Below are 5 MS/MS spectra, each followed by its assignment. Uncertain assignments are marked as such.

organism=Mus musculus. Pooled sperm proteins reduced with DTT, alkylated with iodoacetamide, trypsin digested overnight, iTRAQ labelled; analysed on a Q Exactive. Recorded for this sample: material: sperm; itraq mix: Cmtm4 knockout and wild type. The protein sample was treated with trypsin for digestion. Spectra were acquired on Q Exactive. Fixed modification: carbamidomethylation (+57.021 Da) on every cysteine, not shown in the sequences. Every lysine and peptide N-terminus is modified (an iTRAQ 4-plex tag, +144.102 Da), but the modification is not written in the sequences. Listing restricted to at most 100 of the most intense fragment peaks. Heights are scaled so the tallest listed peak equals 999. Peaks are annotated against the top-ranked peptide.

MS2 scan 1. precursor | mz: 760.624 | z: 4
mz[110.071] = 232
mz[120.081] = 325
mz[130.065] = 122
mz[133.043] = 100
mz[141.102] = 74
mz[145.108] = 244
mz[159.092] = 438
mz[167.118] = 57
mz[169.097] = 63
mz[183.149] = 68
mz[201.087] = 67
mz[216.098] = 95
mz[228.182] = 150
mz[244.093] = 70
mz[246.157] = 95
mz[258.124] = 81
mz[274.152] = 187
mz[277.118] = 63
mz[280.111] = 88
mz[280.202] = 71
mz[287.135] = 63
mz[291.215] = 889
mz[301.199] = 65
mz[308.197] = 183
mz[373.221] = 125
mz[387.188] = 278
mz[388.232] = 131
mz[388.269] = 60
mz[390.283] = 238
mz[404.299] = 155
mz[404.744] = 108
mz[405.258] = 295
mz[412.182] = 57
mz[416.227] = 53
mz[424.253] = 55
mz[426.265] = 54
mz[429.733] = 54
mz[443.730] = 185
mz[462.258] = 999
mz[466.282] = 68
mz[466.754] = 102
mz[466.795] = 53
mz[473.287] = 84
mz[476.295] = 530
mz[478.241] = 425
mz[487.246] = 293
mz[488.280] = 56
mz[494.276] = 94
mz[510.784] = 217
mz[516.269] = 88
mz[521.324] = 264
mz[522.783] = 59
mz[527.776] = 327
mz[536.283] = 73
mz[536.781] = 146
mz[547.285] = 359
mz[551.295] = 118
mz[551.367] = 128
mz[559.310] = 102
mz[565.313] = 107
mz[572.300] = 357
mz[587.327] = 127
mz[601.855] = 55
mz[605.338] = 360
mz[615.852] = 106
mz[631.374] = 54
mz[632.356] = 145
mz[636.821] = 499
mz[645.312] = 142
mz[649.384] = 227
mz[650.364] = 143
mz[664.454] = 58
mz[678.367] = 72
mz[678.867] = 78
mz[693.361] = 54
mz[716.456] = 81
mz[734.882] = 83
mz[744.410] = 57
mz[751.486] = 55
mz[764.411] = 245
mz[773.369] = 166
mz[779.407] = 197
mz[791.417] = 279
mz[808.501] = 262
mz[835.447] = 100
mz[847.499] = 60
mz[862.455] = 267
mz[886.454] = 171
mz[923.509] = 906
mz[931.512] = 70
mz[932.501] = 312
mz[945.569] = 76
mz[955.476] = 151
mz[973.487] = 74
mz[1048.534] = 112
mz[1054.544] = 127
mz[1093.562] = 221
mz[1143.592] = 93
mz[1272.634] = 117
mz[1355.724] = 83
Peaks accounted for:
| m/z | ion |
|---|---|
| 291.215 | y1 |
| 390.283 | y2 |
| 521.324 | y3 |
| 649.384 | y4 |
| 764.411 | y5 |
| 835.447 | y6 |
| 932.501 | y7 |
| 466.754 | y7^2 |
| 516.269 | b3 |
| 645.312 | b4 |
| 773.369 | b5 |
| 387.188 | b5^2 |
| 886.454 | b6 |
| 443.730 | b6^2 |
| 973.487 | b7 |
| 487.246 | b7^2 |
| 536.781 | b8^2 |
| 1143.592 | b9 |
| 572.300 | b9^2 |
| 1272.634 | b10 |
| 636.821 | b10^2 |
| 693.361 | b11^2 |
| 631.374 | y4-H2O |
| 632.356 | y4-NH3 |
| 955.476 | b7-H2O |
| 478.241 | b7-H2O^2 |
| 1054.544 | b8-H2O |
| 527.776 | b8-H2O^2 |
| 734.882 | b12-H2O^2 |
| 141.102 | PA-CO internal |
| 169.097 | PA internal |
| 201.087 | AE internal |
| 216.098 | TN internal |
| 244.093 | N[Deamidated]Q internal |
| 277.118 | FE internal |
| 287.135 | TNA internal |
| 412.182 | PAN[Deamidated]Q internal |
| 110.071 | imm H |
| 120.081 | imm F |
| 133.043 | imm C(cam) |
| 145.108 | cleaved tag |
Candidates:
- AYHEQLSVAEITNACFEPAN[Deamidated]QMVK - almost certain, 98%

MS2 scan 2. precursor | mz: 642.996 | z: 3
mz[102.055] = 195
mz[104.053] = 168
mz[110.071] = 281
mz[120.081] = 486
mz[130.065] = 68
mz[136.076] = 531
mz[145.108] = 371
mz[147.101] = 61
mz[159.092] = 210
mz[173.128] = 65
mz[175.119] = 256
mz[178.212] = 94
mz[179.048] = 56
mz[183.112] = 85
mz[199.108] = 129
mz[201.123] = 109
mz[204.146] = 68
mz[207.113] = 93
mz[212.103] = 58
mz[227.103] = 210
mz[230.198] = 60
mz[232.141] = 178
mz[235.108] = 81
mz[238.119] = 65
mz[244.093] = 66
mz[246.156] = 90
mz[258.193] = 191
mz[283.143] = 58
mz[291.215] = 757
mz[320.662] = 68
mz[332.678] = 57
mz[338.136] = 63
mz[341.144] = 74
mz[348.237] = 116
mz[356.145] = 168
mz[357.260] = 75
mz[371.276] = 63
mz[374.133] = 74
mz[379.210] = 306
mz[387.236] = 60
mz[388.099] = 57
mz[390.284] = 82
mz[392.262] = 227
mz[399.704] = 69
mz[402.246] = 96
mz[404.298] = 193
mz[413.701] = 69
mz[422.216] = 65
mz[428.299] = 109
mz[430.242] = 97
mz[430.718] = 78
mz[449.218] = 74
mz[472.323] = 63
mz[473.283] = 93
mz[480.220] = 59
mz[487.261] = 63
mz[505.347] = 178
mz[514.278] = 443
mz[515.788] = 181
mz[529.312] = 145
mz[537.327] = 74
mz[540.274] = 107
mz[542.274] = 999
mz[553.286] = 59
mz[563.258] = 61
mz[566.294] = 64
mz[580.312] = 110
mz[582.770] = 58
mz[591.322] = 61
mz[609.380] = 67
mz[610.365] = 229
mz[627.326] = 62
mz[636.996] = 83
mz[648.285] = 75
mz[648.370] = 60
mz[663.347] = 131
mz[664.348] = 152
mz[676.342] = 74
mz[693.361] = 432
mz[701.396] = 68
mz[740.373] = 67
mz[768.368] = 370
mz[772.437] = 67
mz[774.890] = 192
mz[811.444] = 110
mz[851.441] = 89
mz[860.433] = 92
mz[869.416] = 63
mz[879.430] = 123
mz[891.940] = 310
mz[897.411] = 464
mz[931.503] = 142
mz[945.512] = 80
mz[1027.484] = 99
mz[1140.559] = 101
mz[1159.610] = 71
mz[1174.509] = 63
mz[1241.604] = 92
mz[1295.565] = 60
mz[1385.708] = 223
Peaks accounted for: none
Candidates: no peptide assigned

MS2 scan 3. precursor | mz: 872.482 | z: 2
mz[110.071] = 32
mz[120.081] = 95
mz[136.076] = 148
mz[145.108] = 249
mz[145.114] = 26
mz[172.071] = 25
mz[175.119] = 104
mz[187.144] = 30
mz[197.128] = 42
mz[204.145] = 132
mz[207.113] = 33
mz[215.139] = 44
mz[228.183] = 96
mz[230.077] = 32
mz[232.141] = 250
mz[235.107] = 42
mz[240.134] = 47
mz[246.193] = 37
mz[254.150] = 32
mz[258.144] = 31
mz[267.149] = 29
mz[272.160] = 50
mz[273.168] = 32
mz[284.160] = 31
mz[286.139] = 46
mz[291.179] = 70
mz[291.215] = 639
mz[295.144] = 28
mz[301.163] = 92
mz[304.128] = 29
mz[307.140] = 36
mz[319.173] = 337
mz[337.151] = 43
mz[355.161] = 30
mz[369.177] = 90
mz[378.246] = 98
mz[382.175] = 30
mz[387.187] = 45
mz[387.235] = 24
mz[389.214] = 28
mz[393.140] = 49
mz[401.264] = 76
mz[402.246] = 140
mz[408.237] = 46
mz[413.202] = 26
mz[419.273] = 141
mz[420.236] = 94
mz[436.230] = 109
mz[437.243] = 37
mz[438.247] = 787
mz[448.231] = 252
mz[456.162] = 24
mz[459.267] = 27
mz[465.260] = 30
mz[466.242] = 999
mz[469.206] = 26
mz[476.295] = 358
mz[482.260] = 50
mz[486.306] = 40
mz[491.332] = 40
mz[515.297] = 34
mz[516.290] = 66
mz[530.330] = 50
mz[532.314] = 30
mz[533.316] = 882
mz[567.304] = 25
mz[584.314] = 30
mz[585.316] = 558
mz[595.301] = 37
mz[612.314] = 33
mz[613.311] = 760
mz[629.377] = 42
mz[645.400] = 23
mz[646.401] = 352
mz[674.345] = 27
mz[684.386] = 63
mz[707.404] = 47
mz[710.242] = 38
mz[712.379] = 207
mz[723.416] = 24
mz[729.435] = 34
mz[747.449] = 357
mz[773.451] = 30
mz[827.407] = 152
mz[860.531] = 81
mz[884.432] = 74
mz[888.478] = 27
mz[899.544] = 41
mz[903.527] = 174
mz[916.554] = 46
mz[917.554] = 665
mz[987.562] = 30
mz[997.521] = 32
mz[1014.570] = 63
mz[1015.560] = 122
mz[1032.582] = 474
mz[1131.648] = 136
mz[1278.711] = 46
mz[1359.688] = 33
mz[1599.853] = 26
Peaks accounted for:
| m/z | ion |
|---|---|
| 291.215 | y1 |
| 419.273 | y2 |
| 476.295 | y3 |
| 533.316 | y4 |
| 646.401 | y5 |
| 747.449 | y6 |
| 860.531 | y7 |
| 917.554 | y8 |
| 1032.582 | y9 |
| 1131.648 | y10 |
| 1278.711 | y11 |
| 232.141 | b1 |
| 319.173 | b2 |
| 466.242 | b3 |
| 613.311 | b4 |
| 712.379 | b5 |
| 827.407 | b6 |
| 884.432 | b7 |
| 997.521 | b8 |
| 401.264 | y2-H2O |
| 402.246 | y2-NH3 |
| 459.267 | y3-NH3 |
| 516.290 | y4-NH3 |
| 629.377 | y5-NH3 |
| 729.435 | y6-H2O |
| 899.544 | y8-H2O |
| 1014.570 | y9-H2O |
| 1015.560 | y9-NH3 |
| 301.163 | b2-H2O |
| 448.231 | b3-H2O |
| 595.301 | b4-H2O |
| 204.145 | a1 |
| 291.179 | a2 |
| 438.247 | a3 |
| 585.316 | a4 |
| 684.386 | a5 |
| 187.144 | LT-CO internal |
| 197.128 | LT-H2O internal |
| 207.113 | SF-CO internal |
| 215.139 | LT internal |
| 235.107 | SF internal |
| 254.150 | GLT-H2O internal |
| 267.149 | FF-CO internal |
| 272.160 | GLT internal |
| 286.139 | N[Deamidated]GL internal |
| 295.144 | FF internal |
| 382.175 | SFF internal |
| 387.187 | N[Deamidated]GLT internal |
| 120.081 | imm F |
| 145.108 | cleaved tag |
Candidates:
- SSFFVN[Deamidated]GLTLGGQK - almost certain, 99%

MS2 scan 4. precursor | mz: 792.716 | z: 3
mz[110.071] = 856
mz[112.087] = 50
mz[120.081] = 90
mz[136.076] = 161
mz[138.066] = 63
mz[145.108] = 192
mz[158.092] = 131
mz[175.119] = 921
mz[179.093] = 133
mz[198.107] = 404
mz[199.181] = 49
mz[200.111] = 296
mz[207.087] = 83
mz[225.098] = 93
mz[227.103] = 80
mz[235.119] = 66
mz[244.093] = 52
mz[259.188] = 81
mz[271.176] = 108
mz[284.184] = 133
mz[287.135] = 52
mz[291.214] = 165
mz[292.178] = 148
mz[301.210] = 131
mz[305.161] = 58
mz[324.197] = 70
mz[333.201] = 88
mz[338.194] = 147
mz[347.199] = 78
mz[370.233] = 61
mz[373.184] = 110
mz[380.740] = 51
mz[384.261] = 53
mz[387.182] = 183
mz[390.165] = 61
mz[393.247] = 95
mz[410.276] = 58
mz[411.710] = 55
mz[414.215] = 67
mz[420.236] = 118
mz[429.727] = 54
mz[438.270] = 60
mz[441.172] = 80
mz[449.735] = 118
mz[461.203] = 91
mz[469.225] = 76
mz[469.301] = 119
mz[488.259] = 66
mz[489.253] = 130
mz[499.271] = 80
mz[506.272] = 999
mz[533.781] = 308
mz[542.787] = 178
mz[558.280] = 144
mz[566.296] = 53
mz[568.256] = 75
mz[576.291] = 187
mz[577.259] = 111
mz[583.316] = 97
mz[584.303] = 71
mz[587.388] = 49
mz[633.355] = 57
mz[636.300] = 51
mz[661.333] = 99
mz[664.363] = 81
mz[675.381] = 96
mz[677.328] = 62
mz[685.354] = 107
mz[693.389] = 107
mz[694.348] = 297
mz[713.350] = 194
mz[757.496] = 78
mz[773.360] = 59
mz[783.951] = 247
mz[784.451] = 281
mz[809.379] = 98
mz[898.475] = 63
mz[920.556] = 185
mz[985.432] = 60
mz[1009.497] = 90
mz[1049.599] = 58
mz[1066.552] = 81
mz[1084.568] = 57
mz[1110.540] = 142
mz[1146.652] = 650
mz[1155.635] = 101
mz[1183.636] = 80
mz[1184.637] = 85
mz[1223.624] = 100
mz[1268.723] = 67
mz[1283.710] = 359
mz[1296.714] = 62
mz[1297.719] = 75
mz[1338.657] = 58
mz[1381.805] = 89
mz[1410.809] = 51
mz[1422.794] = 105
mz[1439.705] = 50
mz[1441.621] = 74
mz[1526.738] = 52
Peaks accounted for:
| m/z | ion |
|---|---|
| 175.119 | y1 |
| 566.296 | y4 |
| 694.348 | y5 |
| 809.379 | y6 |
| 1009.497 | y8 |
| 1110.540 | y9 |
| 1223.624 | y10 |
| 1338.657 | y11 |
| 1439.705 | y12 |
| 1526.738 | y13 |
| 292.178 | b1 |
| 420.236 | b2 |
| 489.253 | b3 |
| 576.291 | b4 |
| 713.350 | b5 |
| 469.225 | b7^2 |
| 577.259 | b9^2 |
| 158.092 | y1-NH3 |
| 287.135 | y2-NH3 |
| 677.328 | y5-NH3 |
| 558.280 | b4-H2O |
| 568.256 | b9-H2O^2 |
| 685.354 | a5 |
| 441.172 | HSTD internal |
| 110.071 | imm H |
| 112.087 | imm R-NH3 |
| 120.081 | imm F |
| 136.076 | imm Y |
| 145.108 | cleaved tag |
Candidates:
- FQS[Dehydrated]SHHSTDITSLDQYVER - more likely than not, 75%
- FQSS[Dehydrated]HHSTDITSLDQYVER - less likely, 15%
These differ only in where the modification sits.

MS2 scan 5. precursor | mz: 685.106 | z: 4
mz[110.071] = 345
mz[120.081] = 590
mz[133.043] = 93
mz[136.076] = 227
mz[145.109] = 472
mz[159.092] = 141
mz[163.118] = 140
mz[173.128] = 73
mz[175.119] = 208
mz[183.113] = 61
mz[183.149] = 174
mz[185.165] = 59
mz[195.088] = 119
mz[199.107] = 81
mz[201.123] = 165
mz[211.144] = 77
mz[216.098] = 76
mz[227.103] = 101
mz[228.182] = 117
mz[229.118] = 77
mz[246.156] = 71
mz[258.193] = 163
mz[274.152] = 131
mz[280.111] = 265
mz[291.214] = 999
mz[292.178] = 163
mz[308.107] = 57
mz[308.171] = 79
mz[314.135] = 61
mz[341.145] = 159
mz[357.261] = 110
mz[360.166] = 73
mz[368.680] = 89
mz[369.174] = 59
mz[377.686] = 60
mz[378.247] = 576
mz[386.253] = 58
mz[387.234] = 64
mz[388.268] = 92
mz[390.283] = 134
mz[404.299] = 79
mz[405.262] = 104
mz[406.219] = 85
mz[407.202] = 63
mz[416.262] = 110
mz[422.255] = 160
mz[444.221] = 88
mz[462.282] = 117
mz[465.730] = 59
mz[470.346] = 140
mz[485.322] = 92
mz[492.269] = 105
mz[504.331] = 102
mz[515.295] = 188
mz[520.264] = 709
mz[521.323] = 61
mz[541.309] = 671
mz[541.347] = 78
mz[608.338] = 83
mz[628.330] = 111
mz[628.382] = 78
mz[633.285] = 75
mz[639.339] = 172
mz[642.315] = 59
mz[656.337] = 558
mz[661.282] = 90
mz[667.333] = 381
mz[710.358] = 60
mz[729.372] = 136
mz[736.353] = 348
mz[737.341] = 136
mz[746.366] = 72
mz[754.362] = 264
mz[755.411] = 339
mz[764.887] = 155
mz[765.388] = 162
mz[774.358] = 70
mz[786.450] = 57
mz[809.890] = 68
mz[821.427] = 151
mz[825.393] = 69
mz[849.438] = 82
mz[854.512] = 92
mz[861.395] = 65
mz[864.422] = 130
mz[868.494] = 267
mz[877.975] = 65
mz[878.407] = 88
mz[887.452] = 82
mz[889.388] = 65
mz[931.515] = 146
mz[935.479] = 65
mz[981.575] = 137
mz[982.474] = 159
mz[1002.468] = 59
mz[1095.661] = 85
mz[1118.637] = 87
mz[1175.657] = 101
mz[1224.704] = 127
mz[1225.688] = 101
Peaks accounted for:
| m/z | ion |
|---|---|
| 291.214 | y1 |
| 378.247 | y2 |
| 541.309 | y3 |
| 656.337 | y4 |
| 755.411 | y5 |
| 868.494 | y6 |
| 981.575 | y7 |
| 1118.637 | y8 |
| 1175.657 | y9 |
| 821.427 | y13^2 |
| 877.975 | y14^2 |
| 935.479 | y15^2 |
| 292.178 | b1 |
| 406.219 | b2 |
| 520.264 | b3 |
| 667.333 | b4 |
| 754.362 | b5 |
| 982.474 | b7 |
| 809.890 | b13^2 |
| 878.407 | b14^2 |
| 736.353 | b5-H2O |
| 737.341 | b5-NH3 |
| 849.438 | b6-H2O |
| 492.269 | a3 |
| 639.339 | a4 |
| 173.128 | SL-CO internal |
| 183.113 | SL-H2O internal |
| 195.088 | HG internal |
| 201.123 | SL internal |
| 216.098 | NT internal |
| 229.118 | LN[Deamidated] internal |
| 308.171 | GHI internal |
| 110.071 | imm H |
| 120.081 | imm F |
| 136.076 | imm Y |
| 145.109 | cleaved tag |
Candidates:
- FNNFSLN[Deamidated]LNTNHGHILVDYSK selected as M+1 - highly likely, 90%